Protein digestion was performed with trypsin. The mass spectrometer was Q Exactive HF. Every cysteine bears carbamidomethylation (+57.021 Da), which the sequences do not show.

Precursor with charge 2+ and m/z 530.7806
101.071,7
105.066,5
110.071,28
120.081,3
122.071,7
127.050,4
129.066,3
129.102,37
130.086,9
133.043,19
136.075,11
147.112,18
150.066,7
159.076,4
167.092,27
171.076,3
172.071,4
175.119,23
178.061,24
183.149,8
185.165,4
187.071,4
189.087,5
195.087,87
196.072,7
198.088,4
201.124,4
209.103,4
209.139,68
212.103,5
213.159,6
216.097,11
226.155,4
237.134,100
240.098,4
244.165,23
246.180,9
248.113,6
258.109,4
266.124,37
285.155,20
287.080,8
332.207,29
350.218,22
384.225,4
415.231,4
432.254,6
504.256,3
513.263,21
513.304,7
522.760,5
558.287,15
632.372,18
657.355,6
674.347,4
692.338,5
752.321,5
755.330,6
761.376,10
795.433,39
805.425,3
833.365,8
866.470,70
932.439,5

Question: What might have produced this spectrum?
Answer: GHAYTVTGVR 99%

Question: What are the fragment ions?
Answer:
110.071 imm H
136.075 imm Y
167.092 a2
175.119 y1
195.087 b2
248.113 b3-H2O
266.124 b3
415.231 y4-NH3
432.254 y4
632.372 y6
795.433 y7
866.470 y8

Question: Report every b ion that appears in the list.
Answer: b2 and b3.

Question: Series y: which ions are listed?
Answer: y1, y4, y6, y7 and y8.

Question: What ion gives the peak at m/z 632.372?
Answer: That's y6 at m/z 632.372, in other words the last 6 residues (TVTGVR), charge 1+.

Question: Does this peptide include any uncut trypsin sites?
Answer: No.